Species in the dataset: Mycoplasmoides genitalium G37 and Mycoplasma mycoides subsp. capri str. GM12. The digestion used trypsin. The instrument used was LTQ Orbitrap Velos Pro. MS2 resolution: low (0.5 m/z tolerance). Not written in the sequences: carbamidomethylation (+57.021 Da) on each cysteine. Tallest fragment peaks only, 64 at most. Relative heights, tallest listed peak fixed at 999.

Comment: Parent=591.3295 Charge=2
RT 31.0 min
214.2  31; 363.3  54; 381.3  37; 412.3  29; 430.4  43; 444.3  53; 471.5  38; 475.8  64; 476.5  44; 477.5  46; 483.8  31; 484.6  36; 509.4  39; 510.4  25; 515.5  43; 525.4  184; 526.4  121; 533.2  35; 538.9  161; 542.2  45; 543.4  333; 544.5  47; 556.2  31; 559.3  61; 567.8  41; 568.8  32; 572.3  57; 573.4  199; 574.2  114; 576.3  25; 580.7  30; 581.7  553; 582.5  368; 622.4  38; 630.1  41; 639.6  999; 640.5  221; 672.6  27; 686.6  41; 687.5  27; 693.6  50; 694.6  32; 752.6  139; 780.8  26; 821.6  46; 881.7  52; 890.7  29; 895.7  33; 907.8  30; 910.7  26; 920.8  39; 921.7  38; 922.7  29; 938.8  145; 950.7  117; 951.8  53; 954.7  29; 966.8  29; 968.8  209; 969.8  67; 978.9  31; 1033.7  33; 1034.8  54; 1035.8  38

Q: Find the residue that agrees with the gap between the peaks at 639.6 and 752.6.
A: For a gap of 113.0, the match is leucine or isoleucine (L/I), with residue mass 113.1.

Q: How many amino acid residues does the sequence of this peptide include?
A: The peptide is 12 residues long.

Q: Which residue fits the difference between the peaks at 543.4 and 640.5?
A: Subtraction gives 97.1, which matches the residue mass of proline (P) (97.1).

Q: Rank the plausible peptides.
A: VNSEIPAPVAGK
Estimated probability: 99%

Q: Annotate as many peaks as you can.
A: y7 639.6, b5 543.4, b6 640.5, y10 968.8, b5-H2O 525.4, y8 752.6, y10-H2O or a10 950.7, y10 iso1 969.8, y9 881.7, b7-H2O 693.6, b5 iso1 544.5, a5 515.5, b4 430.4, b11 1035.8, y5 471.5, b2 214.2, b9 907.8, b9-NH3 890.7, b4-H2O 412.3

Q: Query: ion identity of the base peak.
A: The peak at m/z 639.6 is assigned to y7, which represents the last 7 residues (PAPVAGK), charge 1+.

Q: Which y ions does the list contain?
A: y5, y7, y8, y9 and y10.